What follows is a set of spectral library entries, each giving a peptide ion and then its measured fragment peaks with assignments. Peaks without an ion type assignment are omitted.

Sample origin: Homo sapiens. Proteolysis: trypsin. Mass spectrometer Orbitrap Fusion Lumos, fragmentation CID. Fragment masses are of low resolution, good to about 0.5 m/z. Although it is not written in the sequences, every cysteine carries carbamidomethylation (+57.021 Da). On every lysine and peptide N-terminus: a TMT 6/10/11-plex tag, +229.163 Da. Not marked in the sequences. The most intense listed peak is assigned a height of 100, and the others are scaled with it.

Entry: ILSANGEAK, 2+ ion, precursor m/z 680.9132
315.29 18 "a1"
343.28 38 "b1"
376.30 31 "y1"
428.35 4 "a2"
447.32 39 "y2"
456.35 34 "b2"
543.45 24 "b3"
576.44 7 "y3"
596.42 7 "b4-H2O"
614.41 17 "b4"
615.58 6 "b4 isotope"
633.41 21 "y4"
672.16 100 "precursor-H2O++"
728.51 15 "b5"
730.40 6 "y5-NH3"
747.51 27 "y5"
785.49 6 "b6"
818.51 23 "y6"
886.53 7 "a7"
905.55 58 "y7"
906.63 4 "y7 isotope"
914.56 36 "b7"
985.62 22 "b8"
1018.61 73 "y8"
ID confidence: very high

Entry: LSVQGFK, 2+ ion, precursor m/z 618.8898
315.24 22 "a1"
343.29 40 "b1"
376.27 66 "y1"
377.35 9 "y1 isotope"
430.26 24 "b2"
501.46 15 "a3"
523.36 12 "y2"
529.40 43 "b3"
580.43 70 "y3"
581.29 8 "y3 isotope"
610.04 100 "precursor-H2O++"
629.43 8 "a4"
657.37 35 "b4"
708.45 47 "y4"
714.45 18 "b5"
807.56 34 "y5"
833.59 8 "a6"
861.50 28 "b6"
894.52 98 "y6"
895.32 9 "y6 isotope"
ID confidence: very high